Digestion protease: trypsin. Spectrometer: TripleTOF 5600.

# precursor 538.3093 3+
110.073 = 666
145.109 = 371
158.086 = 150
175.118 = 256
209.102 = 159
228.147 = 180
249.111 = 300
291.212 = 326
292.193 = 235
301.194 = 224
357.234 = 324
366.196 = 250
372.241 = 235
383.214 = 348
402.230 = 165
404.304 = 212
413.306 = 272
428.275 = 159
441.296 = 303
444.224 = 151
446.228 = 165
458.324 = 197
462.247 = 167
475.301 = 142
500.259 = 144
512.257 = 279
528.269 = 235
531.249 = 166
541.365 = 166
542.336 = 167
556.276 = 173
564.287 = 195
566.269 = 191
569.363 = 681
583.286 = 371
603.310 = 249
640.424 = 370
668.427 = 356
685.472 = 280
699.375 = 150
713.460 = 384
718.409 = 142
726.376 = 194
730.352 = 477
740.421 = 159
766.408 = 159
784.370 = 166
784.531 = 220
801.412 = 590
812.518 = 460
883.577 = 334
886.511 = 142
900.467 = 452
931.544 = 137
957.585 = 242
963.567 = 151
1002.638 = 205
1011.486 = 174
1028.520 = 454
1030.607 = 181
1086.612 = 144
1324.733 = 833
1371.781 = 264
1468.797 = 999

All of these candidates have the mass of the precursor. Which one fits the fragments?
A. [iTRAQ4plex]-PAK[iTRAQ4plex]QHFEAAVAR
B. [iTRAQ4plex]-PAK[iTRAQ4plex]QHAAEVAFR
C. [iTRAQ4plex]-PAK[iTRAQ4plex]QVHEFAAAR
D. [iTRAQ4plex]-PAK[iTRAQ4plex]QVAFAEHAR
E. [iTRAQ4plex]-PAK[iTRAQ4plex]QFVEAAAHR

[iTRAQ4plex]-PAK[iTRAQ4plex]QVAFAEHAR (D). b and y ions with a match: 6 for A, 6 for B, 9 for C, 13 for D and 7 for E.

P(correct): 99%
Fragment ions:
imm. H 110.073
y7+ 801.412
y6+ 730.352
b5+ 812.518
y9+ 1028.520
y8+ 900.467
b4+ 713.460
y5+ 583.286
cleaved tag 145.109
y3+ 383.214
b6+ 883.577
b4++ 357.234
y4+ 512.257
y11+ 1371.781
y1+ 175.118
y3-NH3+ 366.196
a5+ 784.531
y5-NH3+ 566.269
y2-H2O+ 228.147
y9-NH3+ 1011.486
b8-H2O++ 542.336
y7-NH3+ 784.370